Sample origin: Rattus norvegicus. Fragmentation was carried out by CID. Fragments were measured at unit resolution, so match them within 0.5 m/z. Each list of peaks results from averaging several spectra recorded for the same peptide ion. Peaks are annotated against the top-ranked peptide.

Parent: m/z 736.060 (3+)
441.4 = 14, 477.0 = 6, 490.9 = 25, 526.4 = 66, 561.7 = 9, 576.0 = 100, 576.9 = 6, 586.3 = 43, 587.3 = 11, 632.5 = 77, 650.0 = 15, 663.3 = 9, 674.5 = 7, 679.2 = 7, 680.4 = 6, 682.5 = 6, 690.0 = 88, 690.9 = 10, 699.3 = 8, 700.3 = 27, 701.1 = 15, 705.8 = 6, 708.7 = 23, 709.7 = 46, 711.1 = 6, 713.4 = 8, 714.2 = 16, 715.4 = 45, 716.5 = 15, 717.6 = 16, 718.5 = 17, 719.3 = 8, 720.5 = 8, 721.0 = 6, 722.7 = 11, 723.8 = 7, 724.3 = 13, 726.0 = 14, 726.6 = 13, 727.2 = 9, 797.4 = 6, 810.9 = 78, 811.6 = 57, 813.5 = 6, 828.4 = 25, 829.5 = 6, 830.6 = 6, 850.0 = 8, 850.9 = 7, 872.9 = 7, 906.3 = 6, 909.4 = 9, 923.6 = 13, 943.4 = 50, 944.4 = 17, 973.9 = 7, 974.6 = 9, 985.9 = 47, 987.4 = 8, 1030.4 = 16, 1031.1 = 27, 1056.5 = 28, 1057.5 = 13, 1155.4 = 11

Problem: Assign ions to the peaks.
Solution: 586.3: y5, 715.4: y6, 828.4: y7, 943.4: y8, 1056.5: y9, 663.3: y12 2+, 441.4: b7 2+, 490.9: b8 2+, 526.4: b9 2+, 576.0: b10 2+, 632.5: b11 2+, 690.0: b12 2+, 810.9: b14 2+, 923.6: b16 2+, 973.9: b17 2+, 1030.4: b18 2+, 718.5: y13-H2O 2+, 679.2: b5-NH3, 587.3: y5 iso1, 716.5: y6 iso1, 829.5: y7 iso1, 944.4: y8 iso1, 1057.5: y9 iso1

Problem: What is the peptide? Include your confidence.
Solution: RIHEC[Carbamidomethyl]GQVAVLDIEPQTLK
Confidence: 99%

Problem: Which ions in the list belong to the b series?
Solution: b7, b8, b9, b10, b11, b12, b14, b16, b17 and b18.

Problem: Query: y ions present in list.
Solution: y5, y6, y7, y8, y9 and y12.

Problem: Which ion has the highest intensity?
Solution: m/z 576.0 represents b10 2+, namely the first 10 residues (RIHECGQVAV), charge 2+.